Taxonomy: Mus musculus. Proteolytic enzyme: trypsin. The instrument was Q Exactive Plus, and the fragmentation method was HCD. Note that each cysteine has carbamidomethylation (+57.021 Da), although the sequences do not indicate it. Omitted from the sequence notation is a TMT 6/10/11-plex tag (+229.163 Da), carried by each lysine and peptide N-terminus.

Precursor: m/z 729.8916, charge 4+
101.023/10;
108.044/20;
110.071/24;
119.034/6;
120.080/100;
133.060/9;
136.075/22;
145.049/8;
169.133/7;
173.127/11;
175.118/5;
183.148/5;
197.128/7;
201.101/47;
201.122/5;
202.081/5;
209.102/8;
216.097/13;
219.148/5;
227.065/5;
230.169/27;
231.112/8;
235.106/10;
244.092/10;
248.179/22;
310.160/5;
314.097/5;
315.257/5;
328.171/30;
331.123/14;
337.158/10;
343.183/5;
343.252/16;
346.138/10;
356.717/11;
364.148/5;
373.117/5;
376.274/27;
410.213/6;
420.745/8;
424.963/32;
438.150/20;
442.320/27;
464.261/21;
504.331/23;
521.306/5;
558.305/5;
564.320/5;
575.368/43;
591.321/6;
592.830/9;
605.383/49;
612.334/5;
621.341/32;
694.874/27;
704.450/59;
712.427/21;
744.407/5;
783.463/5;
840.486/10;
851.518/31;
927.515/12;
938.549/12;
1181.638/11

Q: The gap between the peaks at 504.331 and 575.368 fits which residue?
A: The step is 71.037; alanine (A) has residue mass 71.037 and matches it.

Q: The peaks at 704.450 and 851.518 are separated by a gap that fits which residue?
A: Measured gap 147.068 versus residue mass 147.068: a match to phenylalanine (F).

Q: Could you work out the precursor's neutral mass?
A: 2915.537 Da; that is (m/z − 1.00728) times 4.

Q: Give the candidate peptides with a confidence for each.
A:
#1 LVYVFSQDFTVFGGSLSGAHAQK 0.99

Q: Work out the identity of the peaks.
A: H immonium at 110.071, F immonium at 120.080, Y immonium at 136.075, int(TV-CO) at 173.127, int(TV) at 201.122, int(GGS) at 202.081, int(AH) at 209.102, int(SQ) at 216.097, intact tag at 230.169, int(FS) at 235.106, int(QD) at 244.092, a1 at 315.257, int(SQD) at 331.123, int(HAQ) at 337.158, b1 at 343.252, int(DFT-H2O) at 346.138, y4 2+ at 356.717, int(DFT) at 364.148, y1 at 376.274, y6 2+ at 420.745, b2 at 442.320, y7 2+ at 464.261, y2 at 504.331, y9 2+ at 564.320, y3 at 575.368, y10 2+ at 592.830, b3 at 605.383, y11-H2O 2+ at 612.334, y11 2+ at 621.341, y12 2+ at 694.874, b4 at 704.450, y4 at 712.427, y13 2+ at 744.407, y5 at 783.463, y6 at 840.486, b5 at 851.518, y7 at 927.515, b6 at 938.549, b8 at 1181.638

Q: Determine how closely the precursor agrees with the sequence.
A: The calculated value is m/z 729.8970, and the resulting error is -7.3 ppm.

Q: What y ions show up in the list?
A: y1, y2, y3, y4, y5, y6, y7, y9, y10, y11, y12 and y13.

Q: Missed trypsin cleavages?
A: There are none.

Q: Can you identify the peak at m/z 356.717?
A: At m/z 356.717: y4 2+, corresponding to the last 4 residues (HAQK), charge 2+.